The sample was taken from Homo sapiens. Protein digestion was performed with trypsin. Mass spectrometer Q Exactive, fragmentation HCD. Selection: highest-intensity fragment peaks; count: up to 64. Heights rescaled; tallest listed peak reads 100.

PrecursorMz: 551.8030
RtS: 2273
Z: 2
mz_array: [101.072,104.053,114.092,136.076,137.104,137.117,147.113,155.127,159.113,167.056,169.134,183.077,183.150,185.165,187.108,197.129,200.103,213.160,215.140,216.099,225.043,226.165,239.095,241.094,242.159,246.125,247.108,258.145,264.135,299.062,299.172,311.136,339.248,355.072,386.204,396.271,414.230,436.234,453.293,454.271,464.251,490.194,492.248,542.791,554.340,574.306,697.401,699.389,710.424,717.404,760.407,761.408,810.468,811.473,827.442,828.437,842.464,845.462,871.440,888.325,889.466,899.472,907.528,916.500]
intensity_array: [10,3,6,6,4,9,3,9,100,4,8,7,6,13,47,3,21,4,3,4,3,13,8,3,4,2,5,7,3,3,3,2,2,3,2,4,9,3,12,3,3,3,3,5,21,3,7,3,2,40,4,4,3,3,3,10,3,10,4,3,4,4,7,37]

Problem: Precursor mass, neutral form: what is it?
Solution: That works out to 1101.591 Da: (m/z − 1.00728) × 2.

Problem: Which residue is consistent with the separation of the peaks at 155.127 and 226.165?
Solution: Gap: 71.038 | Match: alanine (A) | Residue mass: 71.037

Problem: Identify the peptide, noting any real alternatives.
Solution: SVAQYTGGIAK(+8) (confidence 0.99)

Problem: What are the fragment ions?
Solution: 155.127 -> y1+ +K(+8) | 226.165 -> y2+ +A | 339.248 -> y3+ +I | 396.271 -> y4+ +G | 453.293 -> y5+ +G | 554.340 -> y6+ +T | 717.404 -> y7+ +Y | 845.462 -> y8+ +Q | 916.500 -> y9+ +A | 187.108 -> b2+ +SV | 258.145 -> b3+ +A | 386.204 -> b4+ +Q | 137.117 -> y1-H2O+ | 699.389 -> y7-H2O+ | 828.437 -> y8-NH3+ | 414.230 -> y8-H2O++ | 899.472 -> y9-NH3+ | 159.113 -> a2+ | 200.103 -> internal AQ | 216.099 -> internal TGG | 299.172 -> internal VAQ | 101.072 -> Imm-Q | 136.076 -> Imm-Y

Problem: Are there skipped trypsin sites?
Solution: Zero missed sites.